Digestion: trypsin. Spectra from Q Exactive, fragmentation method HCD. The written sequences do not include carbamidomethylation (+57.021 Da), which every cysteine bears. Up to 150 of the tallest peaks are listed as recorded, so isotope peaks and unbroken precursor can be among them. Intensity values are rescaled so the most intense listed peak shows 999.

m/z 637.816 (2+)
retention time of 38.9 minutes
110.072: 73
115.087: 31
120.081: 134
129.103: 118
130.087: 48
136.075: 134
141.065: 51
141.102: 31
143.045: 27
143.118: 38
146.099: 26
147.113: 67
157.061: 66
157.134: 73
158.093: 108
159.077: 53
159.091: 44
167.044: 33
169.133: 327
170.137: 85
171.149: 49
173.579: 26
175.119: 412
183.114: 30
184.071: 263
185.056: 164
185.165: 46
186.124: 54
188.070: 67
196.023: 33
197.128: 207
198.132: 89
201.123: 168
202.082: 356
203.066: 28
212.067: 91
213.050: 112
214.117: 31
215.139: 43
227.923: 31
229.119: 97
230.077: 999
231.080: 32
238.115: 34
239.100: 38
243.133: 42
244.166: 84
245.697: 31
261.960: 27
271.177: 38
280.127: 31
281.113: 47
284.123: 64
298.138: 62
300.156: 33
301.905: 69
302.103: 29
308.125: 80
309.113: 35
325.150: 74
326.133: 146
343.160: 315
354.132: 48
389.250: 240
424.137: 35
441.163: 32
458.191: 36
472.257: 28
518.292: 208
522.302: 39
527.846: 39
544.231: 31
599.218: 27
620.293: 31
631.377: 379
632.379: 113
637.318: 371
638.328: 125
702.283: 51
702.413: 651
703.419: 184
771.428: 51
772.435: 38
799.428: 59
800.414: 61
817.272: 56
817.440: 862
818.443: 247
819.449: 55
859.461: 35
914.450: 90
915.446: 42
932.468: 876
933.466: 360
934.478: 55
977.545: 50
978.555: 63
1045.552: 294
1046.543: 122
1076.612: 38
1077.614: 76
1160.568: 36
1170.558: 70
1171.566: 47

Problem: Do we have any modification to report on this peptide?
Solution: Yes, it is modified: deamidation on N5.

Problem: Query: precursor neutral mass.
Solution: By the relation M = (m/z − 1.00728) × 2, M is 1273.617 Da.

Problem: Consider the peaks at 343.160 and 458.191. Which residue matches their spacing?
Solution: Delta = 115.031; match: aspartate (D) (residue mass 115.027).

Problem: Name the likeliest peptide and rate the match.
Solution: NDLDN(deam)ALETLR (prob. 0.99)

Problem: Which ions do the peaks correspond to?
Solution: 158.093: y1-NH3; 175.119: y1; 197.128: internal-TL-H2O; 201.123: internal-DL-CO; 202.082: a2; 212.067: b2-H2O; 213.050: b2-NH3; 215.139: internal-TL; 229.119: internal-DL; 230.077: b2; 231.080: b2 M+1; 243.133: internal-LE; 271.177: y2-NH3; 300.156: internal-N(deam)AL; 325.150: b3-H2O; 326.133: b3-NH3; 343.160: b3; 389.250: y3; 441.163: b4-NH3; 458.191: b4; 518.292: y4; 631.377: y5; 632.379: y5 M+1; 702.413: y6; 703.419: y6 M+1; 799.428: y7-H2O; 800.414: y7-NH3; 817.440: y7; 818.443: y7 M+1; 819.449: y7 M+2; 914.450: y8-H2O; 915.446: y8-H2O M+1; 932.468: y8; 933.466: y8 M+1; 1045.552: y9; 1160.568: y10

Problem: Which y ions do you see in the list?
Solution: y1, y3, y4, y5, y6, y7, y8, y9 and y10.

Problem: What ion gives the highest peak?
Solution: It is b2 at m/z 230.077: the first 2 residues (ND), charge 1+.